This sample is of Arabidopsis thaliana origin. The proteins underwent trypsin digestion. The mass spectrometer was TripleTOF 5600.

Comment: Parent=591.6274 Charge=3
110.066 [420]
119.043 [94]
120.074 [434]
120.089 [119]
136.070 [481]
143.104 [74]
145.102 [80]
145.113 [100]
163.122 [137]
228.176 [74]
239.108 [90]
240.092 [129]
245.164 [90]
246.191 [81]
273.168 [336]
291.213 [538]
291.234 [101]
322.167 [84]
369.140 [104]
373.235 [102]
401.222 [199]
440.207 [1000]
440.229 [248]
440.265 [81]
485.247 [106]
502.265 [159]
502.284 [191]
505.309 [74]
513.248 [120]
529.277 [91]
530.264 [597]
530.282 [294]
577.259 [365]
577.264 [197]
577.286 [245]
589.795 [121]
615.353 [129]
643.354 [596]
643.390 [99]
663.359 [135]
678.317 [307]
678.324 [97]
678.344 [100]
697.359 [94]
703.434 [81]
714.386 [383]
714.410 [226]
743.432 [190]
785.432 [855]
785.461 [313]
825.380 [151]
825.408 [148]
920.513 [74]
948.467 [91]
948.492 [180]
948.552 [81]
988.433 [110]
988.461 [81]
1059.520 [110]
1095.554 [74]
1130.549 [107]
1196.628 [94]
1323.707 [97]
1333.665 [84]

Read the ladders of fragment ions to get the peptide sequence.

Neutral precursor mass: 1771.860 Da, from m/z 591.6274 at charge 3+.

y ladder, read from the C-terminal end, beginning with water plus a proton (19.018):
y1 291.213: +272.195 = K(+144.10)
y2 440.207: +148.994 = C(+45.99)
y3 577.264: +137.057 = H
y4 678.317: +101.053 = T
y5 825.380: +147.063 = F
y6 988.461: +163.081 = Y
Last y ion to whole peptide (MH+): 784.41 = a gap, not read here

b ladder, read from the N-terminal end, beginning with a proton (1.007):
b1 273.168: +272.161 = Q with the terminal +144.10
b2 401.222: +128.054 = Q
b3 530.264: +129.042 = E
b4 643.354: +113.090 = L/I
b5 714.386: +71.032 = A
b6 785.432: +71.046 = A
b7 948.492: +163.060 = Y
b8 1095.554: +147.062 = F
b10 1333.665: +238.111 = a gap (could be H + T, in either order)
MH+ minus water minus the last b ion: 421.19 = a gap (could be C(+45.99) + K(+144.10), in either order)

The matching peptide is [iTRAQ4plex]-QQELAAYFTHC[Methylthio]K[iTRAQ4plex]; 1771.863 Da is its calculated mass. The steps do not tell L from I, so the letters chosen there are not shown by the ladders.

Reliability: confident
Peak assignments: y2+ = 440.21 | b6+ = 785.43 | b3+ = 530.26 | b4+ = 643.35 | y1+ = 291.21 | b5+ = 714.39 | b1+ = 273.17 | y4+ = 678.32 | b2+ = 401.22 | y3+ = 577.26 | b7+ = 948.49 | a3+ = 502.27 | y5+ = 825.38 | a4+ = 615.35 | b3-NH3+ = 513.25 | a2+ = 373.24 | b5-NH3+ = 697.36 | b9+ = 1196.63 | b10+ = 1333.67 | y6+ = 988.46 | b8+ = 1095.55